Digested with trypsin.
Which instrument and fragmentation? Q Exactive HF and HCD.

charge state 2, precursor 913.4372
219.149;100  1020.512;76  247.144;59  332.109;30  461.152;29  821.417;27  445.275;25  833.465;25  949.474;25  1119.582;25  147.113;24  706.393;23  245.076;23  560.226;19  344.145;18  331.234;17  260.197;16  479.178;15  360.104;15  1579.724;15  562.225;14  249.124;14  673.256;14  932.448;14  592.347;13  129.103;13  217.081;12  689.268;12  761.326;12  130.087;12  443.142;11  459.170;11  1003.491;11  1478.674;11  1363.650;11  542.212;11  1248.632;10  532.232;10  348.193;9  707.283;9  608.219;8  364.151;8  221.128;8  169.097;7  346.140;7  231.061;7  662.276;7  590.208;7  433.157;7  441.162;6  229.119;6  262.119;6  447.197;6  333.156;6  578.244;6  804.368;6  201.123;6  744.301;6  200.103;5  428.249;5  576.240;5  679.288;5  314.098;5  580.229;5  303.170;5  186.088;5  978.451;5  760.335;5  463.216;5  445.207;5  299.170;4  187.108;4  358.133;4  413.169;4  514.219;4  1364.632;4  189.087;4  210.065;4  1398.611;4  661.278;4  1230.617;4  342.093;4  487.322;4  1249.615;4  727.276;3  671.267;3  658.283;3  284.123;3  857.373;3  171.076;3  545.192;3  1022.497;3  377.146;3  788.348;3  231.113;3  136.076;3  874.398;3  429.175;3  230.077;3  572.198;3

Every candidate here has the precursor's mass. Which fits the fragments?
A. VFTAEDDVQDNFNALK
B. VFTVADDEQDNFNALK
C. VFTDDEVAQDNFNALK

C - VFTDDEVAQDNFNALK. Compare the matched b and y ions: 12 for A, 12 for B and 19 for C.

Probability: 99%
Fragment matches: 129.10: y1-H2O, 130.09: y1-NH3, 147.11: y1, 186.09: internal NA, 189.09: internal TD-CO, 200.10: internal AQ, 201.12: internal EV-CO, 217.08: internal TD, 219.15: a2, 221.13: internal FT-CO, 229.12: internal EV, 230.08: internal DN, 231.06: internal DD, 231.11: internal FT-H2O, 245.08: internal DE, 247.14: b2, 249.12: internal FT, 260.20: y2, 262.12: internal NF, 299.17: internal VAQ, 314.10: internal TDD-H2O, 331.23: y3, 332.11: internal TDD, 333.16: internal FNA, 342.09: internal DDE-H2O, 344.15: internal DEV, 346.14: internal FTD-H2O, 348.19: b3, 360.10: internal DDE, 364.15: internal FTD, 377.15: internal DNF, 428.25: y4-NH3, 429.18: internal AQDN, 445.21: b4-H2O, 445.28: y4, 447.20: internal NFNA, 459.17: internal DDEV, 461.15: internal TDDE, 463.22: b4, 479.18: internal FTDD, 578.24: b5, 592.35: y5, 706.39: y6, 707.28: b6, 788.35: b7-H2O, 821.42: y7, 932.45: y8-NH3, 949.47: y8, 1003.49: y9-NH3, 1020.51: y9, 1119.58: y10, 1230.62: y11-H2O, 1248.63: y11, 1363.65: y12, 1478.67: y13, 1579.72: y14